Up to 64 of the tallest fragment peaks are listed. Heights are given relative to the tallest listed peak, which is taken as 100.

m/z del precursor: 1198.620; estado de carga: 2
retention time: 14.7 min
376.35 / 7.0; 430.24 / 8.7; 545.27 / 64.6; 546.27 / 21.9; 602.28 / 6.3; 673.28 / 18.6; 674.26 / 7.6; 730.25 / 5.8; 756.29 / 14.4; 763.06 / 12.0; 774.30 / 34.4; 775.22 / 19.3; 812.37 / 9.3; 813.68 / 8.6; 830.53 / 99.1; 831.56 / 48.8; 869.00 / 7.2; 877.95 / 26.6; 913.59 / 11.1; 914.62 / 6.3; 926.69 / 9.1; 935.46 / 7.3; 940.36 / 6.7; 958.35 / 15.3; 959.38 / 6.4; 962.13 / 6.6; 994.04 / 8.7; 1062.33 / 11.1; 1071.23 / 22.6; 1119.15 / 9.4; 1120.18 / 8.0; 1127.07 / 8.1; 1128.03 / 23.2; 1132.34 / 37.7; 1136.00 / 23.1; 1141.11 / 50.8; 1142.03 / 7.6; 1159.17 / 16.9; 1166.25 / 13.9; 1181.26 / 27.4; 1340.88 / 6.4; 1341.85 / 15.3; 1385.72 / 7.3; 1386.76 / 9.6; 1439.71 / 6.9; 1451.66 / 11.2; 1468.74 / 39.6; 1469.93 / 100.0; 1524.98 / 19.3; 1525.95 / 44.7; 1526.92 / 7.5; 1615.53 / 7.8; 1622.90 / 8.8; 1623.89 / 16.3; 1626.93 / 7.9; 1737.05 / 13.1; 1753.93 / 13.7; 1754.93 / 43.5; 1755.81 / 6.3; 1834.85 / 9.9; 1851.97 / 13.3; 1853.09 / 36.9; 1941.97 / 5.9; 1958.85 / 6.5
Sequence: (+229.16)-AEDGATPSPSNET(+79.97)PK(+229.16)K(+229.16) (very strong)
Chemical formula: C91[13C]12H170N22[15N]3O37P
Calculated monoisotopic mass: 2395.2241 Da
Matched intensity: 52%
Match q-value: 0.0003
Residues the ladder does not order: A1-E2, S10-E12, P14-K15
Labelled peaks: y1 376.35, b2 430.24, b3 545.27, b3+i 546.27, b4 602.28, b5 673.28, b5+i 674.26, b6-H2O 756.29, y10-H3PO4^2 763.06, b6 774.30, b6+i 775.22, y10^2 or y3-H2O 812.37, y11-H3PO4^2 or y3-NH3 813.68, y3 830.53, y3+i 831.56, y4-H3PO4 913.59, y4-H3PO4+i 914.62, y13^2 926.69, y14-H3PO4^2 935.46, b8-H2O 940.36, b8 958.35, b8+i 959.38, b15-H3PO4^2 962.13, y8-H3PO4 1340.88, y7 1341.85, b12 1385.72, b13-H3PO4 1468.74, y10-H3PO4 1524.98, y9 1525.95, y9+i 1526.92, y10 1622.90, y13-H3PO4 1753.93, y13-NH3 1834.85, y13 1851.97

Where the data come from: Species of origin: Homo sapiens. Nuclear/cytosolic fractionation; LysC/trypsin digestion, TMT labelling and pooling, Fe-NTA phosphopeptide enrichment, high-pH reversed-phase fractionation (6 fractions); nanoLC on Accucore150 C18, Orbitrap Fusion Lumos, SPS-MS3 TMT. Sample details: strain: HEK293T; material: cells; extract: phosphopeptide enrichment (Fe-NTA); fraction: 5. Cleaved with trypsin. The peptide ions were fragmented by CID; the mass spectrometer was Orbitrap Fusion Lumos. Fragment tolerance: 0.5 m/z.